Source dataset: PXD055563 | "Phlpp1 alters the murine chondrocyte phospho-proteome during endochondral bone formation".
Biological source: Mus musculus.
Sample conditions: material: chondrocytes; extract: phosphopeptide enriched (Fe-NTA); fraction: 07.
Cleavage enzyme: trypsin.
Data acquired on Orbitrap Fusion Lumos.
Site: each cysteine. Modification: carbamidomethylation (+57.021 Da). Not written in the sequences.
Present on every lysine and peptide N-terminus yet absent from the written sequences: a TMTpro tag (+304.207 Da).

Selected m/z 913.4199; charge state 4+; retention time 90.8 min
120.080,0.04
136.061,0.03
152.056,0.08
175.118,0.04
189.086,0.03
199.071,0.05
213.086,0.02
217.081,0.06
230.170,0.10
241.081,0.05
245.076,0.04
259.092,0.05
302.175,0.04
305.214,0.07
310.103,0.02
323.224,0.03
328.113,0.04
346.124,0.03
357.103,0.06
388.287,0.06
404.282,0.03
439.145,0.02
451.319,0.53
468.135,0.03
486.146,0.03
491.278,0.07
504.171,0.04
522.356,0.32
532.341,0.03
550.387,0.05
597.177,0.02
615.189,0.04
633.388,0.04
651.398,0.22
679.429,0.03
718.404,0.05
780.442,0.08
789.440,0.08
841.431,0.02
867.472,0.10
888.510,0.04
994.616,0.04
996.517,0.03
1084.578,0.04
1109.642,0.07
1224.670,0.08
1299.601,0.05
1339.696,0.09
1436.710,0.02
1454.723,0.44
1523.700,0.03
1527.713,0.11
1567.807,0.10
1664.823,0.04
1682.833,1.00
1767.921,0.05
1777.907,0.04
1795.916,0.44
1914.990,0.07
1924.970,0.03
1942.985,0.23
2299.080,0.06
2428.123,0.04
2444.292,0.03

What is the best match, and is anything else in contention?
ADAKDDDDIDLFGS[Phospho]DDEEESEEAK, very high

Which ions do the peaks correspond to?
y1 at 451.319, y2 at 522.356, y3 at 651.398, y4 at 780.442, y5 at 867.472, y6 at 996.517, b2 at 491.278, b4 at 994.616, b5 at 1109.642, b6 at 1224.670, b7 at 1339.696, b8 at 1454.723, b9 at 1567.807, b10 at 1682.833, b11 at 1795.916, b12 at 1942.985, y3-H2O at 633.388, b8-H2O at 1436.710, b10-H2O at 1664.823, b11-H2O at 1777.907, b12-H2O at 1924.970, b16-H3PO4 at 2299.080, b17-H3PO4 at 2428.123, a11 at 1767.921, a12 at 1914.990, int(ES-CO) at 189.086, int(ES-H2O) at 199.071, int(ES) at 217.081, int(EE-H2O) at 241.081, int(DE) at 245.076, int(EE) at 259.092, int(EES-H2O) at 328.113, int(EES) at 346.124, immonium F at 120.080, cleaved tag at 305.214